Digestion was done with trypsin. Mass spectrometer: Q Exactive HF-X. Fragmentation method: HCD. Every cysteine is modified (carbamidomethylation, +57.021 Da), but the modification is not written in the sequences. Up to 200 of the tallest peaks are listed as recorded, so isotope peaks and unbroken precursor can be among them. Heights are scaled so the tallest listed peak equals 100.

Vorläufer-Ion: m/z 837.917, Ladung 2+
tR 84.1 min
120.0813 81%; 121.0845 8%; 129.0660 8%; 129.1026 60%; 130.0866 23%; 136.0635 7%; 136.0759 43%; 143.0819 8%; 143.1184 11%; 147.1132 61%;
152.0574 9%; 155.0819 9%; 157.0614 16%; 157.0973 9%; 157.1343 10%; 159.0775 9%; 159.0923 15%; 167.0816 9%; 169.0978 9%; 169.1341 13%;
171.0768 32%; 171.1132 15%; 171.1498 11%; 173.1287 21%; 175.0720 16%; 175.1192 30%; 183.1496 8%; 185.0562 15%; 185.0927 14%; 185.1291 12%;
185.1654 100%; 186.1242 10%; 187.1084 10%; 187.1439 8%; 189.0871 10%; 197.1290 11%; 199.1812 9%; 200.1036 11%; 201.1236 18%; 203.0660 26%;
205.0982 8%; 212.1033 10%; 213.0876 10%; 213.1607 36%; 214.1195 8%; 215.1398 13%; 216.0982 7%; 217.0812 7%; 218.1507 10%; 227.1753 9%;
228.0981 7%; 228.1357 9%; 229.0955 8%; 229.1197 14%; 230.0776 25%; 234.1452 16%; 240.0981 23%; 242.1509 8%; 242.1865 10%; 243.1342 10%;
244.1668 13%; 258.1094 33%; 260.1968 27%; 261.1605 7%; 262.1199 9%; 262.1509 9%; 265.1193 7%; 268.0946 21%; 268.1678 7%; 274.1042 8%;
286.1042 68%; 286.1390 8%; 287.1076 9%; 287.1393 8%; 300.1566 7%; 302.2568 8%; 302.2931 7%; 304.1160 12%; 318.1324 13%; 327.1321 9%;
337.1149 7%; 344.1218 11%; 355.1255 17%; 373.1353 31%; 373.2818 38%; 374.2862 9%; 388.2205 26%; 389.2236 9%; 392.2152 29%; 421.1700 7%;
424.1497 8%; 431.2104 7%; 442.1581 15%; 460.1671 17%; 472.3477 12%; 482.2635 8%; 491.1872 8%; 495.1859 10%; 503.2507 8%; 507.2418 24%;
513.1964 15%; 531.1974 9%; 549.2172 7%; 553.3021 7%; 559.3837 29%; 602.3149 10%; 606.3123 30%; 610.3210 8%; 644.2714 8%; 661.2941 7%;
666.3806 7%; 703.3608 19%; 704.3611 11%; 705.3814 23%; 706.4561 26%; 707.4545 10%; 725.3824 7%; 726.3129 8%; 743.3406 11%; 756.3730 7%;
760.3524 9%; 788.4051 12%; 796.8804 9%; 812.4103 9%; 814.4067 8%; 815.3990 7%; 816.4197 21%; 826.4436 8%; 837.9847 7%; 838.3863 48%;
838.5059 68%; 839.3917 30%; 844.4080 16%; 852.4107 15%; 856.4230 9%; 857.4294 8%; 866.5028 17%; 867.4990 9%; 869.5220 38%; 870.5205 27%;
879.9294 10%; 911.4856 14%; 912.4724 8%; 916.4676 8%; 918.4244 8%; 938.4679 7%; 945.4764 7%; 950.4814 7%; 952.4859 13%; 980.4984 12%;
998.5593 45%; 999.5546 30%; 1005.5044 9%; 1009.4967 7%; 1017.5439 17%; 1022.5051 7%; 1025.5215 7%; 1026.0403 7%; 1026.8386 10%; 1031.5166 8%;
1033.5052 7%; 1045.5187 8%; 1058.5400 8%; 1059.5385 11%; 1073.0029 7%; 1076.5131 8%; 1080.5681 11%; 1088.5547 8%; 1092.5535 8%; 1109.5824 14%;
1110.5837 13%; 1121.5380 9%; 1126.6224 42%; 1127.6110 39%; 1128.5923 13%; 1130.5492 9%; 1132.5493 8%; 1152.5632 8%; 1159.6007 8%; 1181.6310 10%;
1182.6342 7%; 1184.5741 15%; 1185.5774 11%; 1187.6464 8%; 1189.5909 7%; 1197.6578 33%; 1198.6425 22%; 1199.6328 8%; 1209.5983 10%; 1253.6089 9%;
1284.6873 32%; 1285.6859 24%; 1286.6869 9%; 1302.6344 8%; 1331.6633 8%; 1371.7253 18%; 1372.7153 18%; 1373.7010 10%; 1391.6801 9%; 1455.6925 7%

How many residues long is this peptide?
It contains 15 residues.

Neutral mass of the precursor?
1673.819 Da, found by subtracting 1.00728 from the m/z and multiplying the difference by 2.

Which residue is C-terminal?
Lysine (K).

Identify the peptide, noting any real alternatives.
DSTSSAQEYFSVLIK [99%]

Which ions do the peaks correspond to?
120.0813 (imm F), 286.1042 (b3-H2O), 147.1132 (y1), 129.1026 (y1-H2O), 998.5593 (y8), 136.0759 (imm Y), 1126.6224 (y9), 373.2818 (y3), 869.5220 (y7), 1197.6578 (y10), 1284.6873 (y11), 373.1353 (b4-H2O), 999.5546 (y8 M+1), 559.3837 (y5), 260.1968 (y2), 870.5205 (y7 M+1), 203.0660 (b2), 706.4561 (y6), 1285.6859 (y11 M+1), 130.0866 (y1-NH3), 1371.7253 (y12), 460.1671 (b5-H2O), 175.0720 (a2), 185.0562 (b2-H2O), 1109.5824 (y9-NH3), 1110.5837 (y9-NH3 M+1), 304.1160 (b3), 472.3477 (y4), 707.4545 (y6 M+1), 242.1865 (y2-H2O), 531.1974 (b6-H2O), 1286.6869 (y11 M+2), 287.1076 (b3-H2O M+1), 374.2862 (y3 M+1), 121.0845 (imm F M+1), 421.1700 (int(QEY)), 549.2172 (b6)